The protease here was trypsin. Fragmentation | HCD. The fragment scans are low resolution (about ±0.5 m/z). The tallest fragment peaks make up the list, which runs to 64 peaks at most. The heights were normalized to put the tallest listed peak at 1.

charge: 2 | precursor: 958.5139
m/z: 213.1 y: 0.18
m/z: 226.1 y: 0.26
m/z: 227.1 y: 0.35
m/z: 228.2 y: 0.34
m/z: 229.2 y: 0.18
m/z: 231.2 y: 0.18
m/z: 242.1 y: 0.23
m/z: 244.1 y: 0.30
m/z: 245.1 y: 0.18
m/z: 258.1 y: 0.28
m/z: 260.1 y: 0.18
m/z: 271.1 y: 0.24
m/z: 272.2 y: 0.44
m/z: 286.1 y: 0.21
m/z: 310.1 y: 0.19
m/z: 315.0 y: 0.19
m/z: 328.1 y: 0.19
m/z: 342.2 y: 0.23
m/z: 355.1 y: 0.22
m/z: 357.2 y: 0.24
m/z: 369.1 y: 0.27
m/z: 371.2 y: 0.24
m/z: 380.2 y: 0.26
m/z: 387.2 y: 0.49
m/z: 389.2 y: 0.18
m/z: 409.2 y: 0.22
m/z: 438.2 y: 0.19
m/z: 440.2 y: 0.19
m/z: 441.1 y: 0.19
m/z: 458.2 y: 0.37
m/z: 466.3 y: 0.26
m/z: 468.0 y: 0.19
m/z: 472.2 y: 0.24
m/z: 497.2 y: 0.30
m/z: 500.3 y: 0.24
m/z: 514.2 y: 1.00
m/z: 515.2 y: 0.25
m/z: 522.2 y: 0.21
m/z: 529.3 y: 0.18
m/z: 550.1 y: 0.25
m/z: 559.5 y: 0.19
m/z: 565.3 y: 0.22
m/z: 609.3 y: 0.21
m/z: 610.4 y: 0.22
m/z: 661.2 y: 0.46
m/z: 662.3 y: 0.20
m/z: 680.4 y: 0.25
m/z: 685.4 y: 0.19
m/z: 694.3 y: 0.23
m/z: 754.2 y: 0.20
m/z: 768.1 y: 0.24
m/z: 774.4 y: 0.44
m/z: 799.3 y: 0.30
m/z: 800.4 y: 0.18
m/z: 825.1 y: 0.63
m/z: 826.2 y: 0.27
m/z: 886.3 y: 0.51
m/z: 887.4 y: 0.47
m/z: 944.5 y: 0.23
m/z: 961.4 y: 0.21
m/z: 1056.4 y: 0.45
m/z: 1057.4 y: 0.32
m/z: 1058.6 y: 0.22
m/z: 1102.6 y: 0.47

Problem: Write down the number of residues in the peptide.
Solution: Residues: 18.

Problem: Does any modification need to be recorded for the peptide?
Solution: No reportable modification.

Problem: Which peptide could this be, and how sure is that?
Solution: TGIDLQGEGTGILFPLER [high, 99%]

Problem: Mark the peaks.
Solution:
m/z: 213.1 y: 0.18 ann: unknown
m/z: 226.1 y: 0.26 ann: unknown
m/z: 227.1 y: 0.35 ann: unknown
m/z: 228.2 y: 0.34 ann: unknown
m/z: 229.2 y: 0.18 ann: unknown
m/z: 231.2 y: 0.18 ann: unknown
m/z: 242.1 y: 0.23 ann: unknown
m/z: 244.1 y: 0.30 ann: a3
m/z: 245.1 y: 0.18 ann: unknown
m/z: 258.1 y: 0.28 ann: unknown
m/z: 260.1 y: 0.18 ann: unknown
m/z: 271.1 y: 0.24 ann: unknown
m/z: 272.2 y: 0.44 ann: b3
m/z: 286.1 y: 0.21 ann: y2-H2O
m/z: 310.1 y: 0.19 ann: unknown
m/z: 315.0 y: 0.19 ann: unknown
m/z: 328.1 y: 0.19 ann: unknown
m/z: 342.2 y: 0.23 ann: unknown
m/z: 355.1 y: 0.22 ann: unknown
m/z: 357.2 y: 0.24 ann: unknown
m/z: 369.1 y: 0.27 ann: b4-H2O
m/z: 371.2 y: 0.24 ann: unknown
m/z: 380.2 y: 0.26 ann: unknown
m/z: 387.2 y: 0.49 ann: b4
m/z: 389.2 y: 0.18 ann: unknown
m/z: 409.2 y: 0.22 ann: unknown
m/z: 438.2 y: 0.19 ann: unknown
m/z: 440.2 y: 0.19 ann: unknown
m/z: 441.1 y: 0.19 ann: unknown
m/z: 458.2 y: 0.37 ann: unknown
m/z: 466.3 y: 0.26 ann: unknown
m/z: 468.0 y: 0.19 ann: unknown
m/z: 472.2 y: 0.24 ann: a5
m/z: 497.2 y: 0.30 ann: unknown
m/z: 500.3 y: 0.24 ann: b5
m/z: 514.2 y: 1.00 ann: y4
m/z: 515.2 y: 0.25 ann: y4 isotope
m/z: 522.2 y: 0.21 ann: unknown
m/z: 529.3 y: 0.18 ann: unknown
m/z: 550.1 y: 0.25 ann: unknown
m/z: 559.5 y: 0.19 ann: unknown
m/z: 565.3 y: 0.22 ann: unknown
m/z: 609.3 y: 0.21 ann: unknown
m/z: 610.4 y: 0.22 ann: unknown
m/z: 661.2 y: 0.46 ann: y5
m/z: 662.3 y: 0.20 ann: y5 isotope
m/z: 680.4 y: 0.25 ann: unknown
m/z: 685.4 y: 0.19 ann: b7
m/z: 694.3 y: 0.23 ann: unknown
m/z: 754.2 y: 0.20 ann: unknown
m/z: 768.1 y: 0.24 ann: unknown
m/z: 774.4 y: 0.44 ann: y6
m/z: 799.3 y: 0.30 ann: unknown
m/z: 800.4 y: 0.18 ann: unknown
m/z: 825.1 y: 0.63 ann: unknown
m/z: 826.2 y: 0.27 ann: unknown
m/z: 886.3 y: 0.51 ann: unknown
m/z: 887.4 y: 0.47 ann: unknown
m/z: 944.5 y: 0.23 ann: y8
m/z: 961.4 y: 0.21 ann: unknown
m/z: 1056.4 y: 0.45 ann: unknown
m/z: 1057.4 y: 0.32 ann: unknown
m/z: 1058.6 y: 0.22 ann: unknown
m/z: 1102.6 y: 0.47 ann: y10

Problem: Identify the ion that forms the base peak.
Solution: The peak at m/z 514.2 is the ion y4, which here means the last 4 residues (PLER), charge 1+.

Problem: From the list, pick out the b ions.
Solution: b3, b4, b5 and b7.

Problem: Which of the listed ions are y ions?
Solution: y4, y5, y6, y8 and y10.

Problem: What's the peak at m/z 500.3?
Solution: m/z 500.3 corresponds to b5, i.e. the first 5 residues (TGIDL), charge 1+.